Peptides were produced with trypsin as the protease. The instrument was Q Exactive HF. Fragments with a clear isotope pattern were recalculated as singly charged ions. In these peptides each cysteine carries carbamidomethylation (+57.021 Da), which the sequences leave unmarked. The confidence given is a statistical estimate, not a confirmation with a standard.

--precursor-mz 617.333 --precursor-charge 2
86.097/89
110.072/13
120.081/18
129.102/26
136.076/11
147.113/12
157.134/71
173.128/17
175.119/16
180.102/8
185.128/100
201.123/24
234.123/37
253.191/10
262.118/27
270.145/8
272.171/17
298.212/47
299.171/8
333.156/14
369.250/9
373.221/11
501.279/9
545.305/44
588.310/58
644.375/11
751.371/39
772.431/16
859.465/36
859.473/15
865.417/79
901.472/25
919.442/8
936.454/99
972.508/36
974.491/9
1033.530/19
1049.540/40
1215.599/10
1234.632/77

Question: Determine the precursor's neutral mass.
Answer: Applying (m/z − 1.00728) × 2 yields 1232.651 Da.

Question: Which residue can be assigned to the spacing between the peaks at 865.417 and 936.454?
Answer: Peak-to-peak difference 71.037; matches alanine (A), residue mass 71.037.

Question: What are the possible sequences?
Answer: ALLANYSQTPR
Match confidence: 99%

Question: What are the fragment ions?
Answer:
86.097: immonium L/I
136.076: immonium Y
157.134: a2
175.119: y1
185.128: b2
272.171: y2
298.212: b3
299.171: int(LAN)
369.250: b4
373.221: y3
501.279: y4
588.310: y5
751.371: y6
865.417: y7
936.454: y8
1049.540: y9

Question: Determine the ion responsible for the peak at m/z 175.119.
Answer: m/z 175.119 is identified as y1, representing the last residue (R), charge 1+.

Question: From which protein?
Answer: Cell division cycle 5-like protein (CDC5, P92948), residues 335 to 345 (other genes whose proteins hold it: 1).